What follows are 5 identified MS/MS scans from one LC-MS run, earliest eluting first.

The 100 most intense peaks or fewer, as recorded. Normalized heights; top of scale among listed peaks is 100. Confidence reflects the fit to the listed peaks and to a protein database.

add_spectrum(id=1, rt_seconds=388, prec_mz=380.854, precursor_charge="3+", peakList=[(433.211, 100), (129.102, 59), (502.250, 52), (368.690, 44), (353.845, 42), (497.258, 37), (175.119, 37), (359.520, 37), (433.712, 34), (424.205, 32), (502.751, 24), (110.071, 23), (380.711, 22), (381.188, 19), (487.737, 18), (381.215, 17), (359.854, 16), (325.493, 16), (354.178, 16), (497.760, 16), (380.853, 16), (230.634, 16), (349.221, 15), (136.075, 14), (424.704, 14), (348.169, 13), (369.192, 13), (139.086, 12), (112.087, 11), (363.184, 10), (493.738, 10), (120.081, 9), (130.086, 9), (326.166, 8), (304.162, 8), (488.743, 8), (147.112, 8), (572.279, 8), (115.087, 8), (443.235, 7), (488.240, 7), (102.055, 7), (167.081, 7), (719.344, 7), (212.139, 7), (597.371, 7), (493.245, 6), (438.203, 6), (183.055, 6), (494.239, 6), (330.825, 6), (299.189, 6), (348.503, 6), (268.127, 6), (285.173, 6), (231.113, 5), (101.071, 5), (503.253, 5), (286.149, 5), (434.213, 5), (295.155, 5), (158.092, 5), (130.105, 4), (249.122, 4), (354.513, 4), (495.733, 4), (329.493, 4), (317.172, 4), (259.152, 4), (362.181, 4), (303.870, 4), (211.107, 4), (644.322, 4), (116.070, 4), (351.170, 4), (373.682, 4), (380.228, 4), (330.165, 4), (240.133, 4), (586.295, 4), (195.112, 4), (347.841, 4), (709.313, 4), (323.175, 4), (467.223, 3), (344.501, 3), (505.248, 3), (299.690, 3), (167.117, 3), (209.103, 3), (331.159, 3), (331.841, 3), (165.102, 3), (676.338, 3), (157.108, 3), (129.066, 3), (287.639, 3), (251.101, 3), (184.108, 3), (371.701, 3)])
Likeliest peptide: M(+15.99)KEFERER (99%)
Backbone bonds with an ion: 7 of 7
Labelled peaks: 102.055 (imm(E)) | 112.087 (imm(R-NH3)) | 120.081 (imm(F)) | 157.108 (y1-H2O) | 158.092 (y1-NH3) | 175.119 (y1) | 212.139 (b2-CH4SO) | 230.634 (y3++) | 286.149 (y2-H2O) | 295.155 (y4++) | 304.162 (y2) | 331.841 (y7+++) | 359.520 (parent-CH4SO+++) | 359.854 (parent-CH4SO+++ isotope) | 368.690 (y5++) | 369.192 (y5++ isotope) | 380.853 (parent+++) | 381.188 (parent+++ isotope) | 424.205 (y6-H2O++) | 424.704 (y6-H2O++ isotope) | 433.211 (y6++) | 433.712 (y6++ isotope) | 434.213 (y6++ 2nd isotope) | 443.235 (y3-NH3) | 497.258 (y7++) | 497.760 (y7++ isotope) | 572.279 (y4-NH3) | 719.344 (y5-NH3)

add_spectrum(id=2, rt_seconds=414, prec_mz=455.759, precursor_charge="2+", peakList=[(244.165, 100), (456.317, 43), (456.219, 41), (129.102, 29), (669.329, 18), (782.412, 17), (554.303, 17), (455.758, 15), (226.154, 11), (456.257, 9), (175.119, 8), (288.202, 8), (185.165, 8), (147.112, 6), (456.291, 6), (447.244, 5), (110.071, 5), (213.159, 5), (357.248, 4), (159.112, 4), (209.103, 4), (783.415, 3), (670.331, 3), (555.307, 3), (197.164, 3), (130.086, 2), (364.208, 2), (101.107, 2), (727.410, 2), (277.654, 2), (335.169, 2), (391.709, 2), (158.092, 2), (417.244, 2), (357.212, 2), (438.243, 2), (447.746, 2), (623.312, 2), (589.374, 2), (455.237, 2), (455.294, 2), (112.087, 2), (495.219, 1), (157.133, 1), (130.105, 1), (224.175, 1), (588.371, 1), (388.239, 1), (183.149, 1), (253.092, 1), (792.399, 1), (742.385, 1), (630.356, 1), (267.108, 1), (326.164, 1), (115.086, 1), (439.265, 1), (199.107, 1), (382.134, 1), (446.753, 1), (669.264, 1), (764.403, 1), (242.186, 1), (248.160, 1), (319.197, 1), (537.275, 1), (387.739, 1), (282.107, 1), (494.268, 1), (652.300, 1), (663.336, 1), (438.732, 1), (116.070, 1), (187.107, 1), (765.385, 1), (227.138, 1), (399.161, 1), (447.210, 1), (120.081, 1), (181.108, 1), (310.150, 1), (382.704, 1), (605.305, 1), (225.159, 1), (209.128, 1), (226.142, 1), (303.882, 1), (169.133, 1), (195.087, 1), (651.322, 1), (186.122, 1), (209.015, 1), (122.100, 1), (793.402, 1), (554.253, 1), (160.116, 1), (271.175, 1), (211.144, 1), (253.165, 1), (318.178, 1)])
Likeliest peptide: KLDHEIR (99%)
Backbone bonds with an ion: 6 of 6
Labelled peaks: 101.107 (a1) | 110.071 (imm(H)) | 112.087 (imm(R-NH3)) | 158.092 (y1-NH3) | 175.119 (y1) | 224.175 (b2-H2O) | 225.159 (b2-NH3) | 242.186 (b2) | 271.175 (y2-NH3) | 277.654 (y4++) | 288.202 (y2) | 326.164 (y5-H2O++) | 335.169 (y5++) | 357.212 (b3) | 382.134 (int(DHE)) | 382.704 (y6-H2O++) | 391.709 (y6++) | 417.244 (y3) | 446.753 (parent-H2O++) | 447.244 (parent-NH3++) | 447.746 (parent-NH3++ isotope) | 455.758 (parent++) | 456.257 (parent++ isotope) | 494.268 (b4) | 495.219 (int(LDHE)) | 537.275 (y4-NH3) | 554.303 (y4) | 555.307 (y4 isotope) | 605.305 (b5-H2O) | 623.312 (b5) | 651.322 (y5-H2O) | 652.300 (y5-NH3) | 669.329 (y5) | 670.331 (y5 isotope) | 764.403 (y6-H2O) | 765.385 (y6-NH3) | 782.412 (y6) | 783.415 (y6 isotope)

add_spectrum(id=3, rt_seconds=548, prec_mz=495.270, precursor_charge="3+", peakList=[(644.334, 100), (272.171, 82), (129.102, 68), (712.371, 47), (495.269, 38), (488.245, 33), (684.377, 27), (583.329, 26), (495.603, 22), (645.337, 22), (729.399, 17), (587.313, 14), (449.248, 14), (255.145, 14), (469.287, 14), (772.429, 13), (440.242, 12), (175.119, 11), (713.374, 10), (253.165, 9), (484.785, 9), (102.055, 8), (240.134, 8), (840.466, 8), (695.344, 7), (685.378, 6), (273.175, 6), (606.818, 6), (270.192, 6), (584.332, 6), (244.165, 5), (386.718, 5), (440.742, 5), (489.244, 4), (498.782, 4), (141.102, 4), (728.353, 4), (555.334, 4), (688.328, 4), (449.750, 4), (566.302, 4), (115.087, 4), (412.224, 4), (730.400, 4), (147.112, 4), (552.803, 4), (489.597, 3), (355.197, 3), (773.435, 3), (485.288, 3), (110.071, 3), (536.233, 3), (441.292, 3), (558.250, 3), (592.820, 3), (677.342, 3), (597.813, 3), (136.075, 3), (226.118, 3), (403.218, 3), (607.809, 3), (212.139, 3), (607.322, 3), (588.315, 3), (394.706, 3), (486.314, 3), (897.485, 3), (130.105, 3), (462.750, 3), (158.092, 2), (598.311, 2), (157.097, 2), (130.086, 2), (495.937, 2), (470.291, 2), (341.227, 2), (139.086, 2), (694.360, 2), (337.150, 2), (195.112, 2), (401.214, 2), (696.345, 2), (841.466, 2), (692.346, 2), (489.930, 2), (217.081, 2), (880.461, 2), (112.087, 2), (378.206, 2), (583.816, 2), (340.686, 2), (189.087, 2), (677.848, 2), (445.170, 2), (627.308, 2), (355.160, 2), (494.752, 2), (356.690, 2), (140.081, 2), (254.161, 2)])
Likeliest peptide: IRAQNEKGVSEPR (99%)
Backbone bonds with an ion: 11 of 12
Labelled peaks: 102.055 (imm(E)) | 112.087 (imm(R-NH3)) | 129.102 (int(GV-CO)) | 130.105 (int(GV-CO) isotope) | 157.097 (int(GV)) | 158.092 (y1-NH3) | 175.119 (y1) | 189.087 (int(SE-CO)) | 217.081 (int(SE)) | 253.165 (b2-NH3) | 254.161 (y2-H2O) | 255.145 (y2-NH3) | 270.192 (b2) | 272.171 (y2) | 273.175 (y2 isotope) | 341.227 (b3) | 356.690 (b6++) | 378.206 (y7-NH3++) | 386.718 (y7++) | 401.214 (y3) | 412.224 (b7-NH3++) | 440.242 (b8-H2O++) | 440.742 (b8-H2O++ isotope) | 441.292 (a4) | 449.248 (b8++) | 449.750 (b8++ isotope) | 469.287 (b4) | 470.291 (b4 isotope) | 488.245 (y4) | 489.244 (y4 isotope) | 489.597 (parent-NH3+++) | 489.930 (parent-NH3+++ isotope) | 495.269 (parent+++) | 495.603 (parent+++ isotope) | 495.937 (parent+++ 2nd isotope) | 498.782 (b9++) | 555.334 (a5) | 566.302 (b5-NH3) | 583.329 (b5) | 584.332 (b5 isotope) | 587.313 (y5) | 588.315 (y5 isotope) | 597.813 (b11-H2O++) | 598.311 (b11-H2O++ isotope) | 606.818 (b11++) | 607.322 (b11++ isotope) | 607.809 (y11++) | 627.308 (y6-NH3) | 644.334 (y6) | 645.337 (y6 isotope) | 677.342 (y12-NH3++) | 677.848 (y12-NH3++ isotope) | 684.377 (a6) | 685.378 (a6 isotope) | 694.360 (b6-H2O) | 695.344 (b6-NH3) | 696.345 (b6-NH3 isotope) | 712.371 (b6) | 713.374 (b6 isotope) | 772.429 (y7) | 773.435 (y7 isotope) | 840.466 (b7) | 841.466 (b7 isotope) | 880.461 (b8-NH3) | 897.485 (b8)

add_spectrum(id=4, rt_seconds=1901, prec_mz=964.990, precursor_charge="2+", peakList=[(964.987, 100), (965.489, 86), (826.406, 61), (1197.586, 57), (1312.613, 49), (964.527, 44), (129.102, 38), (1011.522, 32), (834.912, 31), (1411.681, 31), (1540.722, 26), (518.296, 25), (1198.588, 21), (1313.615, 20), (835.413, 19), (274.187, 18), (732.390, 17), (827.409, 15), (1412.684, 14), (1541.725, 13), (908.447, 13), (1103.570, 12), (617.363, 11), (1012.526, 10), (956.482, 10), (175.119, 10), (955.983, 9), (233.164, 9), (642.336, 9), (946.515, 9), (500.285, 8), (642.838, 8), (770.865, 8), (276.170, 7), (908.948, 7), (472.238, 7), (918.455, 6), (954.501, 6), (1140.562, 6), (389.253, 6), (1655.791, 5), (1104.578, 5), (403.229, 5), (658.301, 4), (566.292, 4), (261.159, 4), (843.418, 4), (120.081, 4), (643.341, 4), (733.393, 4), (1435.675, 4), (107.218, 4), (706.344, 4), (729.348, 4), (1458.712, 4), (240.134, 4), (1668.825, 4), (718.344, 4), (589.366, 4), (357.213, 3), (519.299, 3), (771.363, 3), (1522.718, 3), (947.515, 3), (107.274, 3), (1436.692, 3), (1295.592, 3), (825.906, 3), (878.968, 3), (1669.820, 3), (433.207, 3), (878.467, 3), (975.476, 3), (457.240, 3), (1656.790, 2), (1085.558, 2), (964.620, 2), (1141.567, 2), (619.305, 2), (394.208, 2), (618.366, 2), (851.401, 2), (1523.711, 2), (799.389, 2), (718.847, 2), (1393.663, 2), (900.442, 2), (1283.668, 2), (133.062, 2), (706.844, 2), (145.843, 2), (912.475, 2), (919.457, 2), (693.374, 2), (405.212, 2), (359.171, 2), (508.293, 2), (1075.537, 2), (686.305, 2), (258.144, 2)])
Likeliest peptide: LFKEVDGEGKPYYEVR (99%)
Backbone bonds with an ion: 15 of 15
Labelled peaks: 120.081 (imm(F)) | 175.119 (y1) | 233.164 (a2) | 240.134 (int(KE-H2O)) | 258.144 (int(KE)) | 261.159 (b2) | 274.187 (y2) | 276.170 (int(FK)) | 357.213 (int(KEV)) | 389.253 (b3) | 403.229 (y3) | 405.212 (int(FKE)) | 472.238 (int(KEVD)) | 500.285 (b4-H2O) | 518.296 (b4) | 519.299 (b4 isotope) | 566.292 (y4) | 589.366 (a5) | 617.363 (b5) | 618.366 (b5 isotope) | 706.344 (y12++) | 706.844 (y12++ isotope) | 729.348 (y5) | 732.390 (b6) | 733.393 (b6 isotope) | 770.865 (y13++) | 771.363 (y13++ isotope) | 825.906 (y14-H2O++) | 826.406 (y6) | 827.409 (y6 isotope) | 834.912 (y14++) | 835.413 (y14++ isotope) | 900.442 (b8-H2O) | 908.447 (y15++) | 908.948 (y15++ isotope) | 918.455 (b8) | 919.457 (b8 isotope) | 954.501 (y7) | 955.983 (parent-H2O++) | 956.482 (parent-H2O++ isotope) | 964.987 (parent++) | 965.489 (parent++ isotope) | 975.476 (b9) | 1011.522 (y8) | 1012.526 (y8 isotope) | 1085.558 (b10-H2O) | 1103.570 (b10) | 1104.578 (b10 isotope) | 1140.562 (y9) | 1141.567 (y9 isotope) | 1197.586 (y10) | 1198.588 (y10 isotope) | 1295.592 (y11-NH3) | 1312.613 (y11) | 1313.615 (y11 isotope) | 1393.663 (y12-H2O) | 1411.681 (y12) | 1412.684 (y12 isotope) | 1522.718 (y13-H2O) | 1523.711 (y13-H2O isotope) | 1540.722 (y13) | 1541.725 (y13 isotope) | 1655.791 (b14) | 1656.790 (b14 isotope) | 1668.825 (y14) | 1669.820 (y14 isotope)

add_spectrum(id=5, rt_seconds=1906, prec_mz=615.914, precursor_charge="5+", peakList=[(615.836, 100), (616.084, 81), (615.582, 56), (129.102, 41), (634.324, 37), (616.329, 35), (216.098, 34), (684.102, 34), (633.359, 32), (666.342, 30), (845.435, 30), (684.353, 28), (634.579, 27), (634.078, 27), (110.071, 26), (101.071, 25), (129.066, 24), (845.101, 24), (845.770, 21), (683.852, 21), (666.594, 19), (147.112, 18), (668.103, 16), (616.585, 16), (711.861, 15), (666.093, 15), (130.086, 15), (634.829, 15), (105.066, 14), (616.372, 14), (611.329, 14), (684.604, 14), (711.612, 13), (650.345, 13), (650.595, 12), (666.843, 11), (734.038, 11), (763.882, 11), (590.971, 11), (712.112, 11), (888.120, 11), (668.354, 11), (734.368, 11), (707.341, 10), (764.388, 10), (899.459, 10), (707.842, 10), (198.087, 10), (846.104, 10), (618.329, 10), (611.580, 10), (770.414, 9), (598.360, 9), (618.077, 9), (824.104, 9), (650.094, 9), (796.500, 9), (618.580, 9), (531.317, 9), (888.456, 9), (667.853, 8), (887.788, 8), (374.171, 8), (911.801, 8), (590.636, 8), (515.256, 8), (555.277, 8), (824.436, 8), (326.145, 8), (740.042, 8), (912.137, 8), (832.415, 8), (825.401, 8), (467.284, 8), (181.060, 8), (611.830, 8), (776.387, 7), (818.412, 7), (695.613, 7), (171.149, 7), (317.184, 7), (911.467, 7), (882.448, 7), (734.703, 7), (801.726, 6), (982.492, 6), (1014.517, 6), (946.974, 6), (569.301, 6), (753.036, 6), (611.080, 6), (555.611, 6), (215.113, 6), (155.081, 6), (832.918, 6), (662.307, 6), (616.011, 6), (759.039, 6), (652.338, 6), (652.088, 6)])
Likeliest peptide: GASQAGAPQGRVPEARPNSM(+15.99)VVEHPEFLK (90%)
Backbone bonds with an ion: 10 of 28
Labelled peaks: 101.071 (a2) | 110.071 (imm(H)) | 129.066 (b2) | 129.102 (y1-H2O) | 130.086 (y1-NH3) | 147.112 (y1) | 198.087 (b3-H2O) | 216.098 (b3) | 317.184 (y5++) | 326.145 (b4-H2O) | 374.171 (int(PEF)) | 590.636 (y15+++) | 590.971 (y15+++ isotope) | 633.359 (y5) | 770.414 (y6) | 845.101 (y22+++) | 845.435 (y22+++ isotope) | 845.770 (y22+++ 2nd isotope) | 846.104 (y22+++ 3rd isotope) | 887.788 (y24+++) | 888.120 (y24+++ isotope) | 888.456 (y24+++ 2nd isotope) | 899.459 (y7) | 911.467 (y25+++) | 911.801 (y25+++ isotope) | 912.137 (y25+++ 2nd isotope)

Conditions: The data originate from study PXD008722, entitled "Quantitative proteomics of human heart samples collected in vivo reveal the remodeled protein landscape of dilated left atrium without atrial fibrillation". The sample under study is from Homo sapiens. enzyme=trypsin. Fragmentation by HCD; spectra measured on Q Exactive.